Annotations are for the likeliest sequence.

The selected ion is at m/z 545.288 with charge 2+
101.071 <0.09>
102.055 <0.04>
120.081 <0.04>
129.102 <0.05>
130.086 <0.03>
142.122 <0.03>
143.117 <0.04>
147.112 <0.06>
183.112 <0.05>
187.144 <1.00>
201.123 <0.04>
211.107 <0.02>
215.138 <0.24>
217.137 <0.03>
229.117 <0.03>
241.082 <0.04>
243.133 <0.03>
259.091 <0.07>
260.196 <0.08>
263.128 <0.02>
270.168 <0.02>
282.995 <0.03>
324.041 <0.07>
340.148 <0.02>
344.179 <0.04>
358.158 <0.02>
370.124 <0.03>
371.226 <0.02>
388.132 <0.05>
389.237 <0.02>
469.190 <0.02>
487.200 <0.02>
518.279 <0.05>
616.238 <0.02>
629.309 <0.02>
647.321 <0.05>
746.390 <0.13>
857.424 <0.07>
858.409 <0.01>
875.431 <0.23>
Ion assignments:
147.11: y1
260.20: y2
389.24: y3
518.28: y4
647.32: y5
746.39: y6
875.43: y7
215.14: b2
344.18: b3
129.10: y1-H2O
130.09: y1-NH3
371.23: y3-H2O
629.31: y5-H2O
857.42: y7-H2O
858.41: y7-NH3
187.14: a2
201.12: EV-CO internal
211.11: EV-H2O internal
229.12: EV internal
241.08: EE-H2O internal
243.13: LE internal
259.09: EE internal
340.15: EVE-H2O internal
358.16: EVE internal
370.12: EEE-H2O internal
388.13: EEE internal
487.20: EVEE internal
102.06: E immonium
Candidate: TLEVEEELK
Reliability: secure, 99%
Modified residues: none
Molecular formula: C47H80N10O19
Theoretical neutral mass: 1088.5601 Da
Share of listed intensity explained: 85%
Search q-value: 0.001

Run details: Proteolysis: trypsin. MS instrument: Q Exactive. Processing: isotope clusters collapsed and converted to charge 1; other peaks left as measured.